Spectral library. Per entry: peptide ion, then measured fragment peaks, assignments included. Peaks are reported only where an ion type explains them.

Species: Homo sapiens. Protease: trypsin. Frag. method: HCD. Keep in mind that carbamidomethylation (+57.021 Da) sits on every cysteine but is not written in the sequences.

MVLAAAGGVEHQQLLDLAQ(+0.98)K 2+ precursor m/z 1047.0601
```text
	231.117 | 999 = b2
	344.202 | 860 = b3
	203.122 | 841 = a2
	415.240 | 378 = b4
	1536.805 | 259 = y14
	258.145 | 228 = y2-H2O
	688.394 | 222 = y6
	460.280 | 214 = y4
	347.195 | 211 = y3
	129.103 | 209 = y1-H2O
	1194.658 | 206 = y10
	875.463 | 194 = y17^2
	284.198 | 188 = int VLA
	147.114 | 176 = y1
	130.087 | 170 = y1-NH3
	185.129 | 164 = int LA
	575.307 | 151 = y5
	327.205 | 135 = int LAAA
	276.157 | 120 = y2
	256.168 | 114 = int LAA
	486.277 | 113 = b5
	1292.649 | 103 = b13
```
Assignment confidence: very strong